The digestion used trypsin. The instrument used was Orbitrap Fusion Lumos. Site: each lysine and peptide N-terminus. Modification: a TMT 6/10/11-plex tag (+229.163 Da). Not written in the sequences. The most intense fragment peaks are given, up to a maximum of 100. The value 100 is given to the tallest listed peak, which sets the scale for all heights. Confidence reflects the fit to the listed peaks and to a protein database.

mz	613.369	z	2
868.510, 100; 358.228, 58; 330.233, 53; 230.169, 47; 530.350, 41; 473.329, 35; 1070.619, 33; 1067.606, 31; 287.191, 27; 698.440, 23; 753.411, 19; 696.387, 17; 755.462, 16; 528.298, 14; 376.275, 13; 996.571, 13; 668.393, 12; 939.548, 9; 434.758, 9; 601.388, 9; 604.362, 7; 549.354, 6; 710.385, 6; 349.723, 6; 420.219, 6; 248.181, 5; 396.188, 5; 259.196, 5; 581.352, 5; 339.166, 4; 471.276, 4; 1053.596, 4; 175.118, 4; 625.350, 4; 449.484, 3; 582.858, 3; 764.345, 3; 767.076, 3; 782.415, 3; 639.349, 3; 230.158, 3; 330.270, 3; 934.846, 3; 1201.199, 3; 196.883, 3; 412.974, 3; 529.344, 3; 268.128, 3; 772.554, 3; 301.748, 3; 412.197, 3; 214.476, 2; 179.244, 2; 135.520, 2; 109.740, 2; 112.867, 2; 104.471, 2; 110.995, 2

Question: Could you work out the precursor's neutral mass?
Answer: 1224.723 Da, found by subtracting 1.00728 from the m/z and multiplying the difference by 2.

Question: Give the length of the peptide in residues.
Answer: The peptide has 9 residues.

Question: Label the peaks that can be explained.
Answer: 376.275 [y1+], 473.329 [y2+], 530.350 [y3+], 601.388 [y4+], 698.440 [y5+], 349.723 [y5++], 755.462 [y6+], 939.548 [y8+], 287.191 [b1+], 471.276 [b3+], 528.298 [b4+], 625.350 [b5+], 696.387 [b6+], 753.411 [b7+], 259.196 [a1+], 668.393 [a6+], 604.362 [precursor-H2O++], 339.166 [int SPGP], 230.169 [tag ion]

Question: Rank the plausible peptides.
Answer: GSPGPAGPK, probability 99%

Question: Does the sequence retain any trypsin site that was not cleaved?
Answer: No, none.

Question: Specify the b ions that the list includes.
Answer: b1, b3, b4, b5, b6 and b7.

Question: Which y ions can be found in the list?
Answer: y1, y2, y3, y4, y5, y6 and y8.

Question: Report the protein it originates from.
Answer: Collagen alpha-1(I) chain (COL1A1, Q9XSJ7), residues 508 to 516; number of other genes with the same peptide: 1.